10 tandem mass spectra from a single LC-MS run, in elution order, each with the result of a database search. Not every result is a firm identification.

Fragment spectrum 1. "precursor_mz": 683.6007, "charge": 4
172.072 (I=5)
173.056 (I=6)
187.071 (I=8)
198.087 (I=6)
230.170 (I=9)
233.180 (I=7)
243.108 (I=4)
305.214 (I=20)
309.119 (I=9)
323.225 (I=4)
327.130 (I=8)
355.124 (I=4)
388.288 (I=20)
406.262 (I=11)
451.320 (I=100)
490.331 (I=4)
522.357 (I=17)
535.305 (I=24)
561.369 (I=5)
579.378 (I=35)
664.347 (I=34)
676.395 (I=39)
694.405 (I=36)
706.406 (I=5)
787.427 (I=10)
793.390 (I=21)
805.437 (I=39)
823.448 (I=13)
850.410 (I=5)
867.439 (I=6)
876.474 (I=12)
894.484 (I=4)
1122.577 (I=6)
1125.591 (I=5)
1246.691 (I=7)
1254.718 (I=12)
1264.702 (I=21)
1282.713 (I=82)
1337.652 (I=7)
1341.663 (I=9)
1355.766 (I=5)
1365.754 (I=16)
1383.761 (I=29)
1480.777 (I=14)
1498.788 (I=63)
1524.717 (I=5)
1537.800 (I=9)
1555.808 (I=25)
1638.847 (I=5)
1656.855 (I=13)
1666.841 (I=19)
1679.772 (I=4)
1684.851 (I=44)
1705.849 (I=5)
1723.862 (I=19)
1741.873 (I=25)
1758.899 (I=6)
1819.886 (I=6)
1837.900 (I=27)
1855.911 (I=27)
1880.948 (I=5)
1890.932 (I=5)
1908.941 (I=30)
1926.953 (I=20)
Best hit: [TMTpro]-TEEEGK[TMTpro]TDGE[Dehydrated]GNAEDGAK[TMTpro]
Certainty: 0.25
Next best: [TMTpro]-TEEEGK[TMTpro]TDGEGNAE[Dehydrated]DGAK[TMTpro] [0.25]; [TMTpro]-TEEEGK[TMTpro]TDGEGNAED[Dehydrated]GAK[TMTpro] [0.25]; [TMTpro]-TEEEGK[TMTpro]TD[Dehydrated]GEGNAEDGAK[TMTpro] [0.05]
Matched peaks for the leading candidate: 172.072 internal-GN | 173.056 internal-DG | 187.071 internal-EG | 243.108 internal-GNA | 305.214 whole tag | 406.262 b1 | 451.320 y1 | 490.331 internal-GK[TMTpro] | 522.357 y2 | 535.305 b2 | 561.369 y3-H2O | 579.378 y3 | 664.347 b3 | 676.395 y4-H2O | 694.405 y4 | 706.406 internal-GK[TMTpro]TD | 793.390 b4 | 805.437 y5-H2O | 823.448 y5 | 850.410 b5 | 876.474 y6-H2O | 894.484 y6 | 1254.718 a6 | 1264.702 b6-H2O | 1282.713 b6 | 1355.766 a7 | 1365.754 b7-H2O | 1383.761 b7 | 1480.777 b8-H2O | 1498.788 b8 | 1537.800 b9-H2O | 1555.808 b9 | 1638.847 a10 | 1666.841 b10 | 1705.849 b11-H2O | 1723.862 b11 | 1819.886 b12-H2O | 1837.900 b12 | 1880.948 a13 | 1890.932 b13-H2O | 1908.941 b13

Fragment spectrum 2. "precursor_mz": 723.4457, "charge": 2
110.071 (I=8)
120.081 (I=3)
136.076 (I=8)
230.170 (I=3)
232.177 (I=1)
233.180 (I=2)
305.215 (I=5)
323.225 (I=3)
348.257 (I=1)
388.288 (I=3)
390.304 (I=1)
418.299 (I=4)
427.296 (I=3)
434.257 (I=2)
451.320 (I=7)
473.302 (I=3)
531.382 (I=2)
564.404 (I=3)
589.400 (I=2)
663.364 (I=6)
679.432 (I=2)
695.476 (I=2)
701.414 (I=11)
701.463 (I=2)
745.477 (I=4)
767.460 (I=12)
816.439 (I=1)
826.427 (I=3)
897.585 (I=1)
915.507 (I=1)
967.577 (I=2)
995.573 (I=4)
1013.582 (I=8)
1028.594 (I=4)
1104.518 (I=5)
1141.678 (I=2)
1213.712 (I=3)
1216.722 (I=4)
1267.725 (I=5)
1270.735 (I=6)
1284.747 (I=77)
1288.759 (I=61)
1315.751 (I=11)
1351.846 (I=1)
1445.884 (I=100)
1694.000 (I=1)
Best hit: [TMTpro]-ILVDVEK[TMTpro] with a sodium ion in place of a proton (+21.982 Da); the site is not settled
Certainty: 0.40
Matched peaks: 305.215 whole tag | 390.304 a1 | 418.299 b1 | 451.320 y1 | 531.382 b2 | 679.432 y3 | 767.460 b4 | 816.439 y4 | 915.507 y5 | 967.577 a6 | 995.573 b6 | 1028.594 y6 | 1445.884 prec

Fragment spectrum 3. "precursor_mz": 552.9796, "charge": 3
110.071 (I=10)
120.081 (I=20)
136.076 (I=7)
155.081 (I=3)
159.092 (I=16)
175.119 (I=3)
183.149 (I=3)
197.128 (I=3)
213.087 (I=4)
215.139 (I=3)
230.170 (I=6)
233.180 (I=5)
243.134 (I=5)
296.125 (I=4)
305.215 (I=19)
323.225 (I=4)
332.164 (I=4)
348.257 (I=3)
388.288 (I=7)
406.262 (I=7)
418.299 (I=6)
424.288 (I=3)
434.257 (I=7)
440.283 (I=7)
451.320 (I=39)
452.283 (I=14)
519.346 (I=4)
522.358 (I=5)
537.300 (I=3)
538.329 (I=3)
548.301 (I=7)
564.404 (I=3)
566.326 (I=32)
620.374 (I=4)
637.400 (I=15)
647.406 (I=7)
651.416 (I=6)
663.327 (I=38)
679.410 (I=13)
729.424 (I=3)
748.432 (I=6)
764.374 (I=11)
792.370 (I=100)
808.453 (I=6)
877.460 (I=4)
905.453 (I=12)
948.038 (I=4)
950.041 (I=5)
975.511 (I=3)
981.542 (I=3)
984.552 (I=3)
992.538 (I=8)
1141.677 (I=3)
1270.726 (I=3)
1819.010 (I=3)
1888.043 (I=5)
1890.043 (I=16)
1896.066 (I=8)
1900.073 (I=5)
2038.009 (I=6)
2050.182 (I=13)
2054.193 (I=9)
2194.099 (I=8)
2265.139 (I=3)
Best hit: [TMTpro]-FNLETE[Dehydrated]WK[TMTpro]
Certainty: 0.55
Next best: [TMTpro]-FNLET[Dehydrated]EWK[TMTpro] [0.35]
Matched peaks for the leading candidate: 120.081 imm F | 159.092 imm W | 305.215 whole tag | 424.288 a1 | 451.320 y1 | 452.283 b1 | 537.300 y6-H2O^2+ | 538.329 a2 | 566.326 b2 | 620.374 y2-NH3 | 637.400 y2 | 651.416 a3 | 679.410 b3 | 748.432 y3 | 808.453 b4

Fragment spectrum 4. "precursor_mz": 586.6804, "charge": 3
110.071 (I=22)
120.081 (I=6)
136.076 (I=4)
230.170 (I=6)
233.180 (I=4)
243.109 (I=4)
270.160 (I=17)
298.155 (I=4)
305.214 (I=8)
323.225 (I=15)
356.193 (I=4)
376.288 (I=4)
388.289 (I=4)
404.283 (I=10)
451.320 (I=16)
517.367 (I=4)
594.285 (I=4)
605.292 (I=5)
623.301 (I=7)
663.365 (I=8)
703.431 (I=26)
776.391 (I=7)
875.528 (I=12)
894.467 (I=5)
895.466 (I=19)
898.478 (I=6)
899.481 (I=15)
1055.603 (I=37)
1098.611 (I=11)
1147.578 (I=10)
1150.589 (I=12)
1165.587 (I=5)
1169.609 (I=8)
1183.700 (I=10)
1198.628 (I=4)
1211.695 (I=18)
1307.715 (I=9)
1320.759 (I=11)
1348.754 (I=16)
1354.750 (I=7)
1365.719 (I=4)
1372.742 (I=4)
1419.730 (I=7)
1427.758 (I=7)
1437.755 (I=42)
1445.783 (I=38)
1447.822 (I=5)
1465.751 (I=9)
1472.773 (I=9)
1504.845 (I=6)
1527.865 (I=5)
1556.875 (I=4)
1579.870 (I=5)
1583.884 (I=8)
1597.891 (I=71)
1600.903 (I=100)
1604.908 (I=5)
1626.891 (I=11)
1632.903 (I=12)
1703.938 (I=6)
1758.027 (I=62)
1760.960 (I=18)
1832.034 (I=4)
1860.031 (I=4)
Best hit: no reliable match

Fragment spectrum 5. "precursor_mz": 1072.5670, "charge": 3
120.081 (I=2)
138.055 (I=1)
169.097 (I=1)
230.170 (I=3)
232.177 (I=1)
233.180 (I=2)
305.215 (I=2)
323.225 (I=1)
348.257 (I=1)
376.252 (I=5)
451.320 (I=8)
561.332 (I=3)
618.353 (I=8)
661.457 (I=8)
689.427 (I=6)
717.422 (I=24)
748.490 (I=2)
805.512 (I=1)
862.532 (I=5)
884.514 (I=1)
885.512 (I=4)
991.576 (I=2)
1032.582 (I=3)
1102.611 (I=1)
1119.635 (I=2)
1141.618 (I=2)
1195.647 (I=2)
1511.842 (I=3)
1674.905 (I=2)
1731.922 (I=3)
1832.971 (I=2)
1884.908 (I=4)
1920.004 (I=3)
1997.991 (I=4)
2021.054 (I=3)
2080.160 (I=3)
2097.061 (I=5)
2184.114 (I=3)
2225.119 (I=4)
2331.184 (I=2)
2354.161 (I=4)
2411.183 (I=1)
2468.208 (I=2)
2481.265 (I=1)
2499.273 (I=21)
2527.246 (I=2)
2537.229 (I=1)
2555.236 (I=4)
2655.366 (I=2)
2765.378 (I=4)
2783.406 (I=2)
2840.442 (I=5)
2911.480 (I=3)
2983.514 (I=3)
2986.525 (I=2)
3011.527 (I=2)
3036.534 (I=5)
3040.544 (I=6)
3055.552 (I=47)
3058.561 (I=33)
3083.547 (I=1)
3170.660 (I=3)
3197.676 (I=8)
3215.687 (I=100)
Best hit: not identified

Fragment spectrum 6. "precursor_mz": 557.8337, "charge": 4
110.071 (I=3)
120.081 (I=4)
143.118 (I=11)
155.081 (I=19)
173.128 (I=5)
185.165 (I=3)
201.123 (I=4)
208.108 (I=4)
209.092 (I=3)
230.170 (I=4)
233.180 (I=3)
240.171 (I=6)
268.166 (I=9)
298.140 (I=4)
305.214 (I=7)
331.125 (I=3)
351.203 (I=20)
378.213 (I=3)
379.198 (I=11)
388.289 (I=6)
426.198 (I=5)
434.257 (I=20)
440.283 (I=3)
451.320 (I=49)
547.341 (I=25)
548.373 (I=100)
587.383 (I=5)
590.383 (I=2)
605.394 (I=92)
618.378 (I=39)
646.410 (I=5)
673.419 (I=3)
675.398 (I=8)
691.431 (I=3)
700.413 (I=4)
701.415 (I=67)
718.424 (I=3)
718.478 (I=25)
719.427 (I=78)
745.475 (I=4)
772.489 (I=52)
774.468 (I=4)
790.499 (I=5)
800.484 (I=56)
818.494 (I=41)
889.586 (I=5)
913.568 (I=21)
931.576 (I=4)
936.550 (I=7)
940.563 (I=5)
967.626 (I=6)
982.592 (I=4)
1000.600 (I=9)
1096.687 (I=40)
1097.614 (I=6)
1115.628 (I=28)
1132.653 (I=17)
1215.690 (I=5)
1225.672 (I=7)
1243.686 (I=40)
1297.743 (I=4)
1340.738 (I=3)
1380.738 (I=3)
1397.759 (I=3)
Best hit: [TMTpro]-ELATVLS[Dehydrated]DQPGLLGPK[TMTpro]
Certainty: 0.75
Next best: [TMTpro]-ELATVLSD[Dehydrated]QPGLLGPK[TMTpro] [0.10]
Matched peaks for the leading candidate: 155.081 internal-PG | 173.128 internal-TV-CO | 201.123 internal-TV | 268.166 internal-PGL | 298.140 internal-LS[Dehydrated]D | 305.214 whole tag | 426.198 internal-LS[Dehydrated]DQ | 434.257 b1 | 451.320 y1 | 547.341 b2 | 548.373 y2 | 587.383 y3-H2O | 590.383 a3 | 605.394 y3 | 618.378 b3 | 691.431 a4 | 701.415 b4-H2O | 718.478 y4 | 719.427 b4 | 790.499 a5 | 800.484 b5-H2O | 818.494 b5 | 913.568 b6-H2O | 931.576 b6 | 982.592 b7-H2O | 1000.600 b7 | 1097.614 b8-H2O | 1115.628 b8 | 1215.690 a9 | 1225.672 b9-H2O | 1243.686 b9 | 1297.743 y10 | 1340.738 b10 | 1380.738 b11-NH3 | 1397.759 b11

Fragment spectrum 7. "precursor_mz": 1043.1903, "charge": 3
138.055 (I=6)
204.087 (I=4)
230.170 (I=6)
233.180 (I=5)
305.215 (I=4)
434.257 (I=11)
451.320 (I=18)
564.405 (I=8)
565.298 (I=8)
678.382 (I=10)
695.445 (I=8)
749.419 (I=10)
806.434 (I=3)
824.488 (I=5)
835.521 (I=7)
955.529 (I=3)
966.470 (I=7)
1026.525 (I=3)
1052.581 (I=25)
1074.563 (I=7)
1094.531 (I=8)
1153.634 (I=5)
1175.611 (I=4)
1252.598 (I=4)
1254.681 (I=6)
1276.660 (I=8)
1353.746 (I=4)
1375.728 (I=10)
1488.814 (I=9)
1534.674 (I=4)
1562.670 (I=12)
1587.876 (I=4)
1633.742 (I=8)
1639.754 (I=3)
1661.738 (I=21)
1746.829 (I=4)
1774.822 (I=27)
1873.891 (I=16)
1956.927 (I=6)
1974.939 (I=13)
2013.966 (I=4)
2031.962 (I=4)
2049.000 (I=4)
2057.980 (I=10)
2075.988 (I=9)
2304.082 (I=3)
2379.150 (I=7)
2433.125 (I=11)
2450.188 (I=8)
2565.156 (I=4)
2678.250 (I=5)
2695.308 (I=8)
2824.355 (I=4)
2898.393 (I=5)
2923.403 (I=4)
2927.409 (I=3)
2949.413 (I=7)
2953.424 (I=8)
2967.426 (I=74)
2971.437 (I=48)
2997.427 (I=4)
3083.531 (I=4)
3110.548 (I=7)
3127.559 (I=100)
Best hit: no peptide assigned

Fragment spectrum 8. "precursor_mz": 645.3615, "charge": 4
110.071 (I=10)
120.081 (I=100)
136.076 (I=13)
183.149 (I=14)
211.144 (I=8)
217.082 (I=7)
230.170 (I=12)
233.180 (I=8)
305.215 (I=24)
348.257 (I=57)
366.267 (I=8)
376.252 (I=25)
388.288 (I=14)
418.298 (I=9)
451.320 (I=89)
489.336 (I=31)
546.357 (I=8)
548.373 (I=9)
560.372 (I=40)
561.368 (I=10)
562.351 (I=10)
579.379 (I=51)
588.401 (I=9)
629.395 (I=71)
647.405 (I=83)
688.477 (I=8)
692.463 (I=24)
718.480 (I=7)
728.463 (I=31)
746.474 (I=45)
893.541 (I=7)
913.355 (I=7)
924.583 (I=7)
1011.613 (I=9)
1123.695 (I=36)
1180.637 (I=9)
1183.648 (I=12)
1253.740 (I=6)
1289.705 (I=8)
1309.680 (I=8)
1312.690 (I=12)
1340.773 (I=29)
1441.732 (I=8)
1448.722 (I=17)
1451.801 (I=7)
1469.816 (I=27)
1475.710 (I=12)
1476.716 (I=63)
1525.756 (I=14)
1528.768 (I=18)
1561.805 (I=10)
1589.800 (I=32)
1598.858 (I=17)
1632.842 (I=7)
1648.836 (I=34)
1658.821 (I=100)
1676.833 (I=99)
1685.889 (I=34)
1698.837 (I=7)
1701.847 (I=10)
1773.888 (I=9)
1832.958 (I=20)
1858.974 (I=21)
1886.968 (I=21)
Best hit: [TMTpro]-ALASVFSEESELSPLLQK[TMTpro] and a sodium ion in place of a proton (+21.982 Da), position not fixed by the fragments
Certainty: 0.90
Matched peaks: 120.081 imm F | 183.149 internal-PL-CO | 211.144 internal-PL | 217.082 internal-SE | 305.215 whole tag | 348.257 a1 | 376.252 b1 | 451.320 y1 | 489.336 b2 | 560.372 b3 | 561.368 y2-H2O | 562.351 y2-NH3 | 579.379 y2 | 629.395 b4-H2O | 647.405 b4 | 692.463 y3 | 718.480 a5 | 728.463 b5-H2O | 746.474 b5 | 893.541 b6 | 1253.740 y8 | 1340.773 y9 | 1448.722 a11 | 1451.801 y10-H2O | 1469.816 y10 | 1476.716 b11 | 1561.805 a12 | 1589.800 b12 | 1598.858 y11 | 1648.836 a13 | 1658.821 b13-H2O | 1676.833 b13 | 1685.889 y12 | 1773.888 b14 | 1832.958 y13 | 1858.974 a15 | 1886.968 b15

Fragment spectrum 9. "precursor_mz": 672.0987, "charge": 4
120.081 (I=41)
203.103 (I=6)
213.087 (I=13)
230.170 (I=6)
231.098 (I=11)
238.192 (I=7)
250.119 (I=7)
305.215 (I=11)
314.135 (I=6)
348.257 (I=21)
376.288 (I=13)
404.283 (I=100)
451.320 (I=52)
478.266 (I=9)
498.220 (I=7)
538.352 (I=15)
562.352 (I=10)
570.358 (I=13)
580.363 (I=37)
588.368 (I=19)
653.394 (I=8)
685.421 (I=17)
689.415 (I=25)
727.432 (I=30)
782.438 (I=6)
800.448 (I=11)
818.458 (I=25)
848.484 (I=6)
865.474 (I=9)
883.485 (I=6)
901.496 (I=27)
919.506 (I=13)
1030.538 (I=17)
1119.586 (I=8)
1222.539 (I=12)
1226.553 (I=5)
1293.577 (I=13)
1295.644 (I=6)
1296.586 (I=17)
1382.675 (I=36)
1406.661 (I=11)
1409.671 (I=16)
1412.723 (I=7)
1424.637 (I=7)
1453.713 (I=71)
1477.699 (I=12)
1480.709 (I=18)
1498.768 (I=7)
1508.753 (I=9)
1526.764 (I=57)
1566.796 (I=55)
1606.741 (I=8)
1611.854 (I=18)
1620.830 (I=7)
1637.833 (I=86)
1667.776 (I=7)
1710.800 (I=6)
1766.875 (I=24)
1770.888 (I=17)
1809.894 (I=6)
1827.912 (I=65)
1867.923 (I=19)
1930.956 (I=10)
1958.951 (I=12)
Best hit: no peptide assigned

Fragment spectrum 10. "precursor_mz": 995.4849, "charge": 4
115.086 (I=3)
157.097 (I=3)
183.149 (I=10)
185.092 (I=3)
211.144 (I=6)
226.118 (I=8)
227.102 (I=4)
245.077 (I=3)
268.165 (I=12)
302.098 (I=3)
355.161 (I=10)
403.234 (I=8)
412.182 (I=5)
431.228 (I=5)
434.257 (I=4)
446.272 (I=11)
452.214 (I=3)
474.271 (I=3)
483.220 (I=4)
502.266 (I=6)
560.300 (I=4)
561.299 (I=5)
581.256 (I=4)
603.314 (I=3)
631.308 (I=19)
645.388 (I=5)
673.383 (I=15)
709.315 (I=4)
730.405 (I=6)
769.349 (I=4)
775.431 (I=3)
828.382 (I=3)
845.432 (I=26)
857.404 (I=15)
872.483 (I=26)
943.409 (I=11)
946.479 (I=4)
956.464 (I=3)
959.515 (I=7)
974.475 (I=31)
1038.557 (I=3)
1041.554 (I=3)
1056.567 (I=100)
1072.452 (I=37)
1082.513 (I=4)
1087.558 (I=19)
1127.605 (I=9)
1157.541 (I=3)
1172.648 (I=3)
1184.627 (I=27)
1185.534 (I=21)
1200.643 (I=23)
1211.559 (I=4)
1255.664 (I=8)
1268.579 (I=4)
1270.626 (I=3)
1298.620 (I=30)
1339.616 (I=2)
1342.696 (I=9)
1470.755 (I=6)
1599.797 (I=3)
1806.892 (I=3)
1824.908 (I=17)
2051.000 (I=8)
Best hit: [TMTpro]-EGS[Phospho]LGDELLPLGYAEPEPQEGASAGAPSPTLDLASR
Certainty: 0.95
Matched peaks: 157.097 internal-PS-CO | 183.149 internal-LP-CO | 185.092 internal-PS | 211.144 internal-LP | 226.118 internal-PQ | 227.102 internal-EP | 245.077 internal-DE | 268.165 internal-PLG | 302.098 internal-GDE | 355.161 internal-EPQ | 412.182 internal-PQEG | 431.228 internal-PLGY | 434.257 b1 | 446.272 y4 | 452.214 internal-PEPQ | 483.220 internal-PQEGA | 502.266 internal-PLGYA | 560.300 b3-H3PO4 | 561.299 y5 | 581.256 internal-PEPQE | 631.308 internal-PLGYAE | 673.383 b4-H3PO4 | 730.405 b5-H3PO4 | 775.431 y7 | 828.382 b5 | 845.432 b6-H3PO4 | 872.483 y8 | 943.409 b6 | 959.515 y9 | 974.475 b7-H3PO4 | 1038.557 y10-H2O | 1056.567 y10 | 1072.452 b7 | 1087.558 b8-H3PO4 | 1127.605 y11 | 1157.541 a8 | 1184.627 y12 | 1185.534 b8 | 1200.643 b9-H3PO4 | 1255.664 y13 | 1270.626 a9 | 1298.620 b9 | 1342.696 y14 | 1470.755 y16 | 1599.797 y17 | 1806.892 y19-H2O | 1824.908 y19 | 2051.000 y21

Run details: The sample originates from Rattus norvegicus. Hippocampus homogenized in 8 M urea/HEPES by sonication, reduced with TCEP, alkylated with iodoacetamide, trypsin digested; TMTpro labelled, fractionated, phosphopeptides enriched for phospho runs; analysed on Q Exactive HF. Digested with trypsin. The instrument was Q Exactive HF.